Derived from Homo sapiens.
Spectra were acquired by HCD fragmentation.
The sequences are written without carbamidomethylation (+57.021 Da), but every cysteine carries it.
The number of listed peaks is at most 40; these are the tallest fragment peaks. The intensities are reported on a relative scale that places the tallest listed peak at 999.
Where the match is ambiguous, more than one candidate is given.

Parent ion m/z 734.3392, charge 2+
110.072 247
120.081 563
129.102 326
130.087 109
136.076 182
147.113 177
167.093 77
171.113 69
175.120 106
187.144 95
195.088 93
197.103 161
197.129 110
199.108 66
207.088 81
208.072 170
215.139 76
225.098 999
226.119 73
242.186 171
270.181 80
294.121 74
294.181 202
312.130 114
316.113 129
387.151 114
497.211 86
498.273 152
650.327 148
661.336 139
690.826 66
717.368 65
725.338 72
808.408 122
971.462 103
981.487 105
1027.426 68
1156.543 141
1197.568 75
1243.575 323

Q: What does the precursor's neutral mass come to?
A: With 1.00728 as the proton mass, (m/z − 1.00728) × 2 = 1466.664 Da.

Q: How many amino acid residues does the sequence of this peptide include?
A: Residues: 12.

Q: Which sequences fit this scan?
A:
1) SHSNAYFYGFFK (99%)

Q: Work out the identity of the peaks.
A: {"immonium H": 110.072, "immonium F": 120.081, "y1-H2O": 129.102, "y1-NH3": 130.087, "immonium Y": 136.076, "y1": 147.113, "a2": 197.103, "b2-H2O": 207.088, "b2": 225.098, "b3-H2O": 294.121, "y2": 294.181, "b3": 312.130, "b5": 497.211, "y4": 498.273, "y5": 661.336, "y11++": 690.826, "p-H2O++": 725.338, "y6": 808.408, "y7": 971.462, "b9": 1027.426, "y9": 1156.543, "y10": 1243.575}